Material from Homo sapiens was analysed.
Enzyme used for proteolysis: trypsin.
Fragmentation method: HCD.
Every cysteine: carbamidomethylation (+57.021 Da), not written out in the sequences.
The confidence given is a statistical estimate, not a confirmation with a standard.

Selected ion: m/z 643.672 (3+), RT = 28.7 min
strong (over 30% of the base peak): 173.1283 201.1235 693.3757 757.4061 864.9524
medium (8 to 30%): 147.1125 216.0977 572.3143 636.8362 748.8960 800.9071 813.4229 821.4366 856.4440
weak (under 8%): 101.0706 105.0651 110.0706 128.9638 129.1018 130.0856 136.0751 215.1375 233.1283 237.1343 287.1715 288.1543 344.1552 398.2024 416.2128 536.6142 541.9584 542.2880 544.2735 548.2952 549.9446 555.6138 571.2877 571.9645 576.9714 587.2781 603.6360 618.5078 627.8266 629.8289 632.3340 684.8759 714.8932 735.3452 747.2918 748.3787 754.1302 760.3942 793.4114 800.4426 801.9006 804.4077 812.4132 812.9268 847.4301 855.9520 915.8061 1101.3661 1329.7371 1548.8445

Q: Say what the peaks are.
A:
m/z 101.07: imm(Q)
m/z 129.10: y1-18
m/z 130.09: y1-17
m/z 147.11: y1
m/z 173.13: a2
m/z 201.12: b2
m/z 216.10: internal SQ
m/z 288.15: b3
m/z 344.16: internal SQQ
m/z 398.20: b4-18
m/z 416.21: b4
m/z 544.27: b5
m/z 572.31: y10^2+
m/z 576.97: y15^3+
m/z 627.83: y11-18^2+
m/z 636.84: y11^2+
m/z 693.38: y12^2+
m/z 748.90: y13-17^2+
m/z 757.41: y13^2+
m/z 760.39: y7
m/z 812.93: y14-17^2+
m/z 821.44: y14^2+
m/z 855.95: y15-18^2+
m/z 856.44: y15-17^2+
m/z 864.95: y15^2+

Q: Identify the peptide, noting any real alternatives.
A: SLSQQIENIRSPEGSRK
How sure: 99%